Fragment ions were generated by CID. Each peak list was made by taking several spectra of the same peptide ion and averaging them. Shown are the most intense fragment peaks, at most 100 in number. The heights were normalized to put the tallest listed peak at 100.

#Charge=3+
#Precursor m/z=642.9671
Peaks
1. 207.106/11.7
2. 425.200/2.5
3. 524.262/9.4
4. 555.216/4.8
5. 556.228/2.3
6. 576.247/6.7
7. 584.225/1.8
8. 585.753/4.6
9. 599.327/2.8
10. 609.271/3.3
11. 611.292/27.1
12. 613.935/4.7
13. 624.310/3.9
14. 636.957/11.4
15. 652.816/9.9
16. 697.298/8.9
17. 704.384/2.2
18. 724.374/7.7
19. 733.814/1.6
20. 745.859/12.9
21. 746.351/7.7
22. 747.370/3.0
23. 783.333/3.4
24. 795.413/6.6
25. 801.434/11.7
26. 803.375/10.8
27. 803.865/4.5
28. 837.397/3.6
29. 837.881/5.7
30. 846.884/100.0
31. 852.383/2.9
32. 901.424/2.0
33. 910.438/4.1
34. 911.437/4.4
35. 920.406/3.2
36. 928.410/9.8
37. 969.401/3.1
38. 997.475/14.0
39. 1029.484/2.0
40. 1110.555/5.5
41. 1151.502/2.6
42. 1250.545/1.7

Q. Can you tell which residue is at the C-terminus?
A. It is lysine (K).

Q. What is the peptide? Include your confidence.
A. AYSDWGHISDAISVYDK (very high)

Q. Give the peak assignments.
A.
a2: 207.106
y3: 425.200
y4: 524.262
y5: 611.292
y11^2+: 624.310
precursor-18^3+: 636.957
y12^2+: 652.816
y6: 724.374
y13^2+: 745.859
y13^2+ 13C: 746.351
y7: 795.413
y14^2+: 803.375
y14^2+ 13C: 803.865
y15-18^2+: 837.881
y15^2+: 846.884
y8: 910.438
y8 13C: 911.437
y16^2+: 928.410
y9: 997.475
y10: 1110.555

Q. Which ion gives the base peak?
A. mz=846.884; ion=y15^2+; description=the last 15 residues (SDWGHISDAISVYDK), charge 2+